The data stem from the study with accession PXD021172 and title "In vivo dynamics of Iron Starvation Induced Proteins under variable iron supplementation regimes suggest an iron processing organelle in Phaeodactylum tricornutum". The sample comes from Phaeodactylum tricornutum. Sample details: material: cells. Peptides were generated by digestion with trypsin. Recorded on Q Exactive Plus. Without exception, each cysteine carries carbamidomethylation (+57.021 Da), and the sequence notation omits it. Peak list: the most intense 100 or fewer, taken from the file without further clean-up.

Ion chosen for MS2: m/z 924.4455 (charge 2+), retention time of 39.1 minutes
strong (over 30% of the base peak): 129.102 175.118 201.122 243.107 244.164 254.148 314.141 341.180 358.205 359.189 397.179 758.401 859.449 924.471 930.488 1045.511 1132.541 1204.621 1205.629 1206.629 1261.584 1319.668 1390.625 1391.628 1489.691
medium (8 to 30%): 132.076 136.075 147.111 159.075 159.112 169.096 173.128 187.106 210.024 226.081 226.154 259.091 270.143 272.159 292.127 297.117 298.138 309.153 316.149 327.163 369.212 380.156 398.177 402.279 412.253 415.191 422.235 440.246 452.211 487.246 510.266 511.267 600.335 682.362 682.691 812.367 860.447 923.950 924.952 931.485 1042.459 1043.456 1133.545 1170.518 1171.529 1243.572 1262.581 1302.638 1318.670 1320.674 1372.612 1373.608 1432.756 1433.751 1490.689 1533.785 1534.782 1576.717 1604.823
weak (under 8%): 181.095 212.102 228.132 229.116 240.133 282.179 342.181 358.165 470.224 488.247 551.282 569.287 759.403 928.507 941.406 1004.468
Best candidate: ASLSVEESDATGTLENPK
Conf.: 99%
Close rivals: none in contention
Modified residues: none
Calculated mass: 1846.8796 Da
Mass error: -1.7 ppm
Explained intensity: 52%
Bond coverage: 15 of 17
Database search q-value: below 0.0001
Source protein: SET domain-containing protein (PHATRDRAFT_42590, B7FNU8)
Position in protein: 520-537
Organism: Phaeodactylum tricornutum
Observed mass: 1846.876 Da
Residues whose order the peaks leave open: A1-S2, G12-T13
Marked peaks:
* 1390.63 = y13
* 341.18 = b4-H2O
* 1132.54 = y11
* 244.16 = y2
* 254.15 = b3-H2O
* 1261.58 = y12
* 930.49 = y9
* 758.40 = y7
* 859.45 = y8
* 201.12 = SL internal
* 358.21 = y3
* 1391.63 = y13+i
* 129.10 = y1-H2O
* 359.19 = b4
* 1045.51 = y10
* 1489.69 = y14
* 1372.61 = y13-H2O
* 159.08 = b2
* 173.13 = SL-CO internal
* 1262.58 = y12+i
* 600.34 = y5
* 1133.55 = y11+i
* 487.25 = y4
* 159.11 = SV-CO internal
* 187.11 = SV internal
* 272.16 = b3
* 1576.72 = y15
* 1243.57 = y12-H2O
* 440.25 = b5-H2O
* 1490.69 = y14+i
* 147.11 = y1
* 169.10 = SV-H2O internal
* 316.15 = SVE internal
* 226.15 = y2-H2O
* 931.49 = y9+i
* 259.09 = EE internal
* 860.45 = y8+i
* 298.14 = SVE-H2O internal
* 1373.61 = y13-H2O+i
* 342.18 = b4-H2O+i
* 569.29 = b6-H2O
* 212.10 = NP internal
* 229.12 = VE internal
* 488.25 = y4+i
* 759.40 = y7+i
* 470.22 = y4-NH3